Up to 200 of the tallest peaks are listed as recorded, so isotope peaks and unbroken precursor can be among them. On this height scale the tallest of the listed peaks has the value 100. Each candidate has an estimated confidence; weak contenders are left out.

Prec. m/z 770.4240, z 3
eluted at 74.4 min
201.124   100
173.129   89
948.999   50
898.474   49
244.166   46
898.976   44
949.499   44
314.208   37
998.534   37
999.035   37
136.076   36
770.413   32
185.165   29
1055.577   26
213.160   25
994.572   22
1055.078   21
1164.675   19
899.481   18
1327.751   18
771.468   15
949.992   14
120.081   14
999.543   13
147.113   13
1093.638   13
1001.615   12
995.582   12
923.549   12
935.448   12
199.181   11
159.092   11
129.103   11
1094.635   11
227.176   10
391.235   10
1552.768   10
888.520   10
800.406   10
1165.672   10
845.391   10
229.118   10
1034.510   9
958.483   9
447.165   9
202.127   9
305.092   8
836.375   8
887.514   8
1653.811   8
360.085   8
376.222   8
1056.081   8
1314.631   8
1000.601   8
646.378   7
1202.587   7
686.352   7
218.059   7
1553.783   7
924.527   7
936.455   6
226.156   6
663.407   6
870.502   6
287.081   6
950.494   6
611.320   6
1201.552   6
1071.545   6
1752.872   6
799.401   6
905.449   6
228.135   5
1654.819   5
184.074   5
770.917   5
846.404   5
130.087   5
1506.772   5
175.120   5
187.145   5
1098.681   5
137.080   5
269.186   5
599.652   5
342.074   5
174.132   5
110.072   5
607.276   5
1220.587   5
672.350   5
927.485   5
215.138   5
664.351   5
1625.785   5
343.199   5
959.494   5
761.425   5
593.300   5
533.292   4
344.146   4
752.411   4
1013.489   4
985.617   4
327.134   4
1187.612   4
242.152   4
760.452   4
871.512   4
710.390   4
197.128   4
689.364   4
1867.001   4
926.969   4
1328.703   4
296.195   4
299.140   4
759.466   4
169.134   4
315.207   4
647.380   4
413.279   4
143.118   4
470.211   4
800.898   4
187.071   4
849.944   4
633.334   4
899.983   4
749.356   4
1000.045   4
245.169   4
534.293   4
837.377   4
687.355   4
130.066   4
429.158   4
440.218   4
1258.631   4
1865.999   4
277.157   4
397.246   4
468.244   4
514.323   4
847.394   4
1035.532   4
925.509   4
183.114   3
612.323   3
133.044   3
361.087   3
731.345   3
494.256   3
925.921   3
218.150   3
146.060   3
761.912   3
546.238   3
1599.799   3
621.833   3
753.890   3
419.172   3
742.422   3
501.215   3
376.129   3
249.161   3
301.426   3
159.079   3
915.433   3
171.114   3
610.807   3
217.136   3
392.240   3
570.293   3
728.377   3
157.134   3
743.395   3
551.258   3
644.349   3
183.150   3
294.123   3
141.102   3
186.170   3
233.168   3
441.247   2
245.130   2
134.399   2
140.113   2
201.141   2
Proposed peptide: SLLVTPVLDAGRDYVVGYFPK, near certain, 99%
Modifications: none
Theoretical neutral mass: 2308.2467 Da
Matched intensity: 50%
Cleavages seen: 11 of 20
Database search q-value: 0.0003
Protein: Lysosomal alpha-glucosidase isoform X1 (gaa2, A0A8M3AXU8)
Annotated peaks: 120.081 F immonium, 129.103 y1-H2O, 130.087 y1-NH3, 136.076 Y immonium, 137.080 Y immonium M+1, 147.113 y1, 159.079 internal-DA-CO, 169.134 internal-PV-CO, 173.129 a2, 174.132 a2 M+1, 183.114 b2-H2O, 187.071 internal-DA, 197.128 internal-PV, 199.181 internal-LL-CO, 201.124 b2, 202.127 b2 M+1, 217.136 internal-FP-CO, 226.156 y2-H2O, 227.176 internal-LL, 229.118 internal-LD, 244.166 y2, 245.130 internal-FP, 245.169 y2 M+1, 296.195 b3-H2O, 314.208 b3, 391.235 y3, 392.240 y3 M+1, 397.246 internal-VTPV, 413.279 b4, 514.323 b5, 611.320 y5, 612.323 y5 M+1, 686.352 y12++, 710.390 y6, 849.944 y15++, 898.474 y16++, 898.976 y16++ M+1, 899.481 y16++ M+2, 899.983 y16++ M+3, 948.999 y17++, 949.499 y17++ M+1, 998.534 y18++, 999.035 y18++ M+1, 999.543 y18++ M+2, 1000.045 y18++ M+3, 1055.078 y19++, 1055.577 y19++ M+1, 1056.081 y19++ M+2
Probably co-isolated: VLYYLQILSGELK, 2+, precursor 769.95. Ions: 213.160 b2, 376.222 b3, 533.292 y5, 646.378 y6, 759.466 y7, 1000.601 y9, 1093.638 b9

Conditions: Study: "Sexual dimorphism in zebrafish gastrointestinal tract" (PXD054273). The biological source of the sample is Danio rerio. Proteins were digested with trypsin. The mass spectrometer used was Q Exactive HF, with HCD as the fragmentation method.